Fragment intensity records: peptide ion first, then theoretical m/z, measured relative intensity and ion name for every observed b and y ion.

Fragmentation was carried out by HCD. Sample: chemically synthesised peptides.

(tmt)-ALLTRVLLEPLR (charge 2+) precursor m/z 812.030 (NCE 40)
175.119 100 y1
288.203 3 y2
301.207 40 b1
385.256 93 y3
414.291 32 b2
442.300 3 b6²⁺
498.842 5 b7²⁺
514.298 5 y4
527.375 24 b3
555.384 6 b8²⁺
619.905 21 b9²⁺
627.382 7 y5
628.423 9 b4
668.432 14 b10²⁺
724.974 12 b11²⁺
740.466 10 y6
784.524 7 b5
839.535 14 y7
883.593 3 b6
995.636 3 y8
996.677 6 b7
1109.761 9 b8
1209.768 2 y10
1238.803 36 b9
1448.940 21 b11

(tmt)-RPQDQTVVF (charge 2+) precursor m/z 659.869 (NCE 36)
166.086 15 y1
265.155 13 y2
363.708 64 b4²⁺
386.271 12 b1
427.738 26 b5²⁺
478.262 100 b6²⁺
527.796 84 b7²⁺
577.330 36 b8²⁺
611.383 3 b3
726.410 25 b4
854.468 8 b5
955.516 38 b6
1054.584 32 b7
1153.653 5 b8

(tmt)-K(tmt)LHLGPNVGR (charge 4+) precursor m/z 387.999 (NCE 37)
175.119 14 y1
232.140 16 y2
271.656 10 y5²⁺
279.862 4 b3³⁺
294.218 35 b1²⁺
300.167 1 y6²⁺
331.209 15 y3
336.564 3 b5³⁺
350.760 65 b2²⁺
419.289 100 b3²⁺
445.252 32 y4
475.831 9 b4²⁺
504.342 16 b5²⁺
542.305 23 y5
587.428 9 b1
599.326 23 y6
609.890 1 b7²⁺
700.512 5 b2
712.410 3 y7

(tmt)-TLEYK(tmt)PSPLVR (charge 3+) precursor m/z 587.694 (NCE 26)
175.119 92 y1
274.187 3 y2
331.218 14 b1
444.302 6 b2
484.324 5 y4
513.337 5 y7²⁺
547.337 100 b5²⁺
573.345 61 b3
594.869 49 y8²⁺
595.863 17 b6²⁺
639.379 38 b7²⁺
659.390 10 y9²⁺
668.409 34 y6
715.932 21 y10²⁺
736.408 6 b4
744.447 69 b9²⁺
793.982 99 b10²⁺
1093.666 2 b5

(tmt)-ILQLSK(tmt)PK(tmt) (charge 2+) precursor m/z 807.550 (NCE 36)
343.254 70 b1
376.276 72 y1
456.338 34 b2
473.328 100 y2
571.389 20 b6²⁺
584.397 34 b3
636.426 15 y7²⁺
697.481 28 b4
784.513 12 b5
830.586 18 y3
917.618 46 y4
1030.703 33 y5
1141.771 44 b6
1158.761 26 y6
1271.845 47 y7

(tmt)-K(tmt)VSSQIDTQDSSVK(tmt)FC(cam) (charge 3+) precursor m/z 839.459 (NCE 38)
179.048 18 y1
294.218 8 b1²⁺
326.117 5 y2
343.752 7 b2²⁺
387.268 12 b3²⁺
430.784 18 b4²⁺
494.813 78 b5²⁺
551.355 21 b6²⁺
587.428 19 b1
608.869 100 b7²⁺
659.393 15 b8²⁺
683.375 35 y3
686.497 7 b2
723.422 9 b9²⁺
773.529 5 b3
780.935 21 b10²⁺
782.443 11 y4
824.451 4 b11²⁺
860.561 6 b4
867.967 2 b12²⁺
869.475 12 y5
956.507 22 y6
988.619 15 b5
1071.534 16 y7
1101.703 3 b6
1199.593 4 y8
1216.730 11 b7
1300.641 6 y9
1415.667 4 y10

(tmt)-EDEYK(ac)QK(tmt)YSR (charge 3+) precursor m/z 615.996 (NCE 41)
175.119 92 y1
262.151 24 y2
359.213 38 b1
391.740 7 y4²⁺
425.214 18 y3
455.769 5 y5²⁺
468.729 1 b5²⁺
474.240 100 b2
540.822 6 y6²⁺
603.282 64 b3
622.353 18 y7²⁺
686.875 24 y8²⁺
711.387 13 b7²⁺
744.388 12 y9²⁺
766.346 26 b4
792.919 3 b8²⁺
836.435 19 b9²⁺
910.531 5 y5
936.451 18 b5
1064.510 11 b6
1080.636 4 y6
1243.700 1 y7

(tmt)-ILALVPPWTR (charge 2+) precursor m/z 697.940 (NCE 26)
175.119 15 y1
276.167 1 y2
343.254 54 b1
456.338 32 b2
527.375 27 b3
559.299 2 y4
640.460 35 b4
656.352 77 y5
739.528 100 b5
755.420 24 y6
868.504 24 y7
939.541 33 y8
1052.625 58 y9
1220.760 3 b9

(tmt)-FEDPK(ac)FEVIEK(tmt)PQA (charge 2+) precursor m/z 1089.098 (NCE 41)
218.114 4 y2
315.166 12 y3
377.239 27 b1
506.281 29 b2
621.308 100 b3
672.424 13 y4
718.361 2 b4
801.467 5 y5
888.466 9 b5
914.551 2 y6
1013.619 1 y7
1035.535 3 b6
1164.578 6 b7
1263.646 2 b8

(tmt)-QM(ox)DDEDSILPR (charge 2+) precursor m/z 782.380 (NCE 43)
175.119 30 y1
272.172 54 y2
358.229 41 b1
385.256 13 y3
498.340 8 y4
505.264 2 b2
585.372 100 y5
620.291 2 b3
700.399 11 y6
735.318 5 b4
829.441 25 y7
864.361 2 b5
944.468 19 y8
979.388 6 b6
1059.495 6 y9
1066.420 3 b7

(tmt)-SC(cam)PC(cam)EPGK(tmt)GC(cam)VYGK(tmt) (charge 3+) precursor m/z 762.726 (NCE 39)
317.202 49 b1
376.276 37 y1
433.297 38 y2
477.233 58 b2
596.361 46 y3
635.373 11 y7²⁺
687.849 21 b8²⁺
695.429 13 y4
712.410 100 y9²⁺
734.316 12 b4
776.932 12 y10²⁺
796.375 17 b10²⁺
845.909 9 b11²⁺
855.460 8 y5
856.947 6 y11²⁺
863.359 45 b5
905.473 49 y12²⁺
912.481 31 y6
985.489 9 y13²⁺
1423.813 8 y9

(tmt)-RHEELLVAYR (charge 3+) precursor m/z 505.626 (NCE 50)
175.119 98 y1
193.639 8 b1²⁺
262.169 14 b2²⁺
326.690 30 b3²⁺
338.182 12 y2
386.271 24 b1
391.211 100 b4²⁺
409.219 26 y3
447.753 38 b5²⁺
504.295 13 b6²⁺
508.288 28 y4
523.330 4 b2
553.830 1 b7²⁺
621.372 19 y5
652.373 7 b3
734.456 9 y6
781.415 27 b4
863.499 6 y7
894.500 11 b5
992.541 5 y8
1007.584 4 b6
1129.600 2 y9

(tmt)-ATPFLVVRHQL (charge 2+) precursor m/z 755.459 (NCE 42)
260.160 7 y2
301.207 100 b1
397.219 30 y3
402.255 81 b2
553.320 10 y4
557.353 21 b8²⁺
646.376 45 b4
652.389 9 y5
751.457 15 y6
759.460 62 b5
858.529 31 b6
864.541 12 y7
957.597 17 b7
1011.610 9 y8
1108.663 55 y9
1209.710 10 y10